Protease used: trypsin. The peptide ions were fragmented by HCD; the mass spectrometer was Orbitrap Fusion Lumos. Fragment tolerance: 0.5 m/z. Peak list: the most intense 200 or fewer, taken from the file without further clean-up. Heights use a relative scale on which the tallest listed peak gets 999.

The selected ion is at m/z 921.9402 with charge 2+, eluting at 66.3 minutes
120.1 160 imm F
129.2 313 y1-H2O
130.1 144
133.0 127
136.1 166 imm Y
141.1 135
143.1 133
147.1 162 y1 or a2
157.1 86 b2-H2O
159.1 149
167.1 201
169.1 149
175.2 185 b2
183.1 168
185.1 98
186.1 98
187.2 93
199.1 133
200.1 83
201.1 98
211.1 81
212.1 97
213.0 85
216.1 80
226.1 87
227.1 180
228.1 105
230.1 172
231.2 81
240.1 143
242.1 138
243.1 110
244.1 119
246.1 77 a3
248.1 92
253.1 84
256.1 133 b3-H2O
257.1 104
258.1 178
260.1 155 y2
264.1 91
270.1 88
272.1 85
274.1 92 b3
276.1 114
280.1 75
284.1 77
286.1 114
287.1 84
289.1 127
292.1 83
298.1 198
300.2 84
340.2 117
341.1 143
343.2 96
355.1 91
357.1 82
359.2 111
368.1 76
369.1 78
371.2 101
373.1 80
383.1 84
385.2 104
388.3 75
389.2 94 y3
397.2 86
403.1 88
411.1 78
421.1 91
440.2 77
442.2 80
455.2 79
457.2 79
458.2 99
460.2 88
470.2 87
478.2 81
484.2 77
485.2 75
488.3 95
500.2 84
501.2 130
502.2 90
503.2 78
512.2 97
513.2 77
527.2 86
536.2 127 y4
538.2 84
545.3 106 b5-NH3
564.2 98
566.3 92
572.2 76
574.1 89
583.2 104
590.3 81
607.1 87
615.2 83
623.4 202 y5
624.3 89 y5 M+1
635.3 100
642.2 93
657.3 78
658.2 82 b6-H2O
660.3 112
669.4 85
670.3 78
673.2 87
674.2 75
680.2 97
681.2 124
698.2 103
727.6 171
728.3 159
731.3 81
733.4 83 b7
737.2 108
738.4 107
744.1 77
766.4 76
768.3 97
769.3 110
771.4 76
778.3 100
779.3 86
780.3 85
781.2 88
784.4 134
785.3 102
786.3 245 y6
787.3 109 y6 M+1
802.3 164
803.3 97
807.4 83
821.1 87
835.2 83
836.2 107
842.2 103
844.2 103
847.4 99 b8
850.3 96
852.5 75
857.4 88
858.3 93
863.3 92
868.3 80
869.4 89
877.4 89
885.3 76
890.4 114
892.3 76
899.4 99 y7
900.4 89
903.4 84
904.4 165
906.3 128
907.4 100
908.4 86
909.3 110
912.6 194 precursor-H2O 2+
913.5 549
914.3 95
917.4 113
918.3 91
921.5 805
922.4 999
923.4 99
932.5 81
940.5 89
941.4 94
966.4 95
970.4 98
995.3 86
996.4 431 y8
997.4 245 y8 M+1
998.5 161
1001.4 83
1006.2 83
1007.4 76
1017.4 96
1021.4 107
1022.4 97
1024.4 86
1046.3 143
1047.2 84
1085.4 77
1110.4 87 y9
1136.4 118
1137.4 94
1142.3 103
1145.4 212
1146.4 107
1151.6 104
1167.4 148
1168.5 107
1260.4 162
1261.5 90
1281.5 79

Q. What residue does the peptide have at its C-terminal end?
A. K = lysine.

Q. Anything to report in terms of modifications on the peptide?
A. Yes. Modification entry: carbamidomethylation on C4.

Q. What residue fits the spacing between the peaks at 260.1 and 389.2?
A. Gap of 129.1 observed, consistent with residue mass 129.0 for glutamate (E).

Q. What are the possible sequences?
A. {"SSVC(+57.02)QNGNPIYSFELK": 0.99}

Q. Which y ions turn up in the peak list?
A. y2, y3, y4, y5, y6, y7, y8 and y9.